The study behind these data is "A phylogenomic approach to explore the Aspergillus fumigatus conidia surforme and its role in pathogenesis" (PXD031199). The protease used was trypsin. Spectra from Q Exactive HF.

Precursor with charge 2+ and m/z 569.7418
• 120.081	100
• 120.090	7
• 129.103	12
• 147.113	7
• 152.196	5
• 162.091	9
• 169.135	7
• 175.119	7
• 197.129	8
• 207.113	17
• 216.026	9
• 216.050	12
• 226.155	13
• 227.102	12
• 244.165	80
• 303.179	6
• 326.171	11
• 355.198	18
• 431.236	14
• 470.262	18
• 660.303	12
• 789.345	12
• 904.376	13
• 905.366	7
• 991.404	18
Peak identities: 120.08: imm. F | 175.12: y1 | 207.11: a2 | 303.18: y2 | 431.24: y3 | 660.30: y5 | 789.35: y6 | 904.38: y7 | 991.40: y8
Peptide: FSDENDQQR (almost certain, 99%)
Chemical formula: C45H67N15O20; Mass error: +0.3 ppm; Explained intensity: 46%; Bonds covered: 7 of 8; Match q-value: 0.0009; Neutral mass: 1137.469 Da; Stretches of unproven order: N5-D6